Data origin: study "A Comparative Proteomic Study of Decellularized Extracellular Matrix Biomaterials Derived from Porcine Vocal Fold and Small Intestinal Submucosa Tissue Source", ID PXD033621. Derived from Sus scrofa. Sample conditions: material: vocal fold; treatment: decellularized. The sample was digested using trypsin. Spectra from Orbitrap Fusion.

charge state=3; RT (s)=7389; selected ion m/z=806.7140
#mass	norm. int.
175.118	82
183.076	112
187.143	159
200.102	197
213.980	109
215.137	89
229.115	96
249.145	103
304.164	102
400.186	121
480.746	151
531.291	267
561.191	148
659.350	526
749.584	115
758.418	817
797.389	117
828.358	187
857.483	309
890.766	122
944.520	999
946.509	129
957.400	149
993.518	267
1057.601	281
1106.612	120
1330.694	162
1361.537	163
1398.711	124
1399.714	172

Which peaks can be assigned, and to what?
175.12 [y1 +R] | 304.16 [y2 +E] | 531.29 [y4 +NL] | 659.35 [y5 +Q] | 758.42 [y6 +V] | 857.48 [y7 +V] | 944.52 [y8 +S] | 1057.60 [y9 +L] | 1330.69 [y12 +DSA] | 200.10 [b2 +AQ] | 400.19 [b4 +EA] | 561.19 [b5 +C(cm)] | 828.36 [b8 +GPL] | 957.40 [b9 +E] | 1361.54 [b13] | 183.08 [b2-NH3]

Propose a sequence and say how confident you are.
AQEAC(cm)GPLEMDSALSVVQNLER (confidence 99%)

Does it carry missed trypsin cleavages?
None.